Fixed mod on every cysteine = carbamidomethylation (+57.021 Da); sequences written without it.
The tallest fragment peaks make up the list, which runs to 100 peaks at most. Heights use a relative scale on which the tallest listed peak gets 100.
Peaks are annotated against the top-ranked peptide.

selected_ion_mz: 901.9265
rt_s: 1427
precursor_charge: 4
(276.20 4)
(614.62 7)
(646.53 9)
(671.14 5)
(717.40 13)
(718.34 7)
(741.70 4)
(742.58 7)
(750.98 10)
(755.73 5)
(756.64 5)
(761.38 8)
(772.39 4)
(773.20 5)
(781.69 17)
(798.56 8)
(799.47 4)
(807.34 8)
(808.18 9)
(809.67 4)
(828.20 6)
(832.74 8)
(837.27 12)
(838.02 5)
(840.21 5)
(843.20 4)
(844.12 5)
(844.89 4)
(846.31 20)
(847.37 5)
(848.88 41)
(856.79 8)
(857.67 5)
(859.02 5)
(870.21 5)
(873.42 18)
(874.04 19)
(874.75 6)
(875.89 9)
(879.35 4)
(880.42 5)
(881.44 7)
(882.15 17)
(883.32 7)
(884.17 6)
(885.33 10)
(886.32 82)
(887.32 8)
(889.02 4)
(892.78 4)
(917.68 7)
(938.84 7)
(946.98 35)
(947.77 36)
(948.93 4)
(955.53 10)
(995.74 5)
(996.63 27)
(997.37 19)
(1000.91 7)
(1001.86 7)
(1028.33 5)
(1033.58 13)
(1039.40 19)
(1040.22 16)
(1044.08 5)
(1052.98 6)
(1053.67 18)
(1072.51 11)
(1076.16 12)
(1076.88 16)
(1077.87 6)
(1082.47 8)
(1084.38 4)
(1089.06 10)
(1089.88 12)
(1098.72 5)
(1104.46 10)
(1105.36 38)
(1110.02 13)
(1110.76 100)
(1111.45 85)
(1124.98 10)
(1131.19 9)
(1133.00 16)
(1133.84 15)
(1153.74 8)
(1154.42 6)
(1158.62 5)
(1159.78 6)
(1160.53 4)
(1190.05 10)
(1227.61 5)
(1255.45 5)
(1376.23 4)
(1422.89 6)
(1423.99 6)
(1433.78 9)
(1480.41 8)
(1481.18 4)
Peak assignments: {"276.20": "y2", "646.53": "y5", "761.38": "y6", "1433.78": "y13", "717.40": "y13++", "781.69": "y14++", "846.31": "y15++", "946.98": "y17++", "996.63": "y18++", "1052.98": "y19++", "1133.00": "y20++", "1190.05": "y21++", "1376.23": "y24++", "955.53": "y25+++", "1039.40": "y27+++", "1131.19": "y29+++", "1227.61": "b10", "750.98": "b12++", "856.79": "b14++", "1422.89": "b25++", "1480.41": "b26++", "1072.51": "b28+++", "1110.76": "b29+++", "1153.74": "b30+++"}
Shortlist:
1) DVM[Oxidation]QNHLLQ[Deamidated]MLCLVAMEKPASTNSDDVRDEK [0.30]
2) DVM[Oxidation]QN[Deamidated]HLLQMLCLVAMEKPASTNSDDVRDEK [0.25]
3) DVM[Oxidation]Q[Deamidated]NHLLQMLCLVAMEKPASTNSDDVRDEK [0.20]
4) DVMQNHLLQ[Deamidated]M[Oxidation]LCLVAMEKPASTNSDDVRDEK [0.10]
These differ only in where the modification sits.
Protein's organism: Homo sapiens | Observed mass: 3603.677 Da

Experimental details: The specimen is from Homo sapiens. The sample: strain: HEK293T; material: Flag-immunopurified G6PD from cells; genotype: G6PD site-specific acetyl-lysine K432; extract: in-gel trypsin digest of G6PD band. Proteins were digested with trypsin. Acquisition details: instrument LTQ Orbitrap, fragmentation CID. Low-resolution MS/MS; allow 0.5 m/z on fragment masses.